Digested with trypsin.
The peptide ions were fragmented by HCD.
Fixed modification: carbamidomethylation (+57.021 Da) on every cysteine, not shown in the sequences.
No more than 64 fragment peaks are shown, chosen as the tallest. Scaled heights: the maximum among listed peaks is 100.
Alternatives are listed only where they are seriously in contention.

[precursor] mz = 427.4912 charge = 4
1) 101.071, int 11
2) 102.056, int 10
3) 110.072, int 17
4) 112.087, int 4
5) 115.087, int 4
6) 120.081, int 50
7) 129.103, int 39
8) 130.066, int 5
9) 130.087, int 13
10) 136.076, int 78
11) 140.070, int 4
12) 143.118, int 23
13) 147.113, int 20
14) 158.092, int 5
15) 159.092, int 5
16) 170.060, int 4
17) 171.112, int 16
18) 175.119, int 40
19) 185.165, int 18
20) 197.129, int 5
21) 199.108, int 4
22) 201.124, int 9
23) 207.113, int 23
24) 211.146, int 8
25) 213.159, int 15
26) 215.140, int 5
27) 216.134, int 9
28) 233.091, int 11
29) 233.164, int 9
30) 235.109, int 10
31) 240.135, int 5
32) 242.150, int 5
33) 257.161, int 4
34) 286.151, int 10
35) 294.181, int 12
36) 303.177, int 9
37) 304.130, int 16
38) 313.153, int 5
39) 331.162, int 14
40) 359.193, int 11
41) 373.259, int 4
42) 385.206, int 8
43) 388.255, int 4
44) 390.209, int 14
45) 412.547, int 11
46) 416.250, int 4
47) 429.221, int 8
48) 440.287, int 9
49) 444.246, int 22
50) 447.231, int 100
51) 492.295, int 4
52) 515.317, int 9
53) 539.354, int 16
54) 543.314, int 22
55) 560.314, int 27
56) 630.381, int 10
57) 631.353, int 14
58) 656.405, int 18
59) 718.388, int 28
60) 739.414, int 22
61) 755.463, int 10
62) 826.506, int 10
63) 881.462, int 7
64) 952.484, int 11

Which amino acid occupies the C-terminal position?
R = arginine.

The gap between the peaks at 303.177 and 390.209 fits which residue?
The gap comes to 87.032. The residue that fits is serine (S), residue mass 87.032.

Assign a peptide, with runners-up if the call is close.
SKDIVLVAYSALGSQR
Conf.: 99%

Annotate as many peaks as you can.
imm Q (101.071), imm R-NH3 (112.087), imm Y (136.076), int(VA-CO) (143.118), y1-NH3 (158.092), int(VA) (171.112), y1 (175.119), int(IV-CO) (185.165), b2-NH3 (199.108), int(AY-CO) (207.113), int(IV) (213.159), b2 (216.134), int(AY) (235.109), int(ALG) (242.150), y2-NH3 (286.151), y2 (303.177), b3-H2O (313.153), b3 (331.162), y3 (390.209), a4 (416.250), y4-H2O (429.221), b4 (444.246), y4 (447.231), a5 (515.317), b5 (543.314), y5 (560.314), y6 (631.353), b6 (656.405), y7 (718.388), b7 (755.463), b8 (826.506), y8 (881.462), y9 (952.484)

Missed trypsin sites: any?
1 skipped, after K2.

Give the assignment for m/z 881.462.
The ion y8 gives the peak at m/z 881.462; it corresponds to the last 8 residues (YSALGSQR), charge 1+.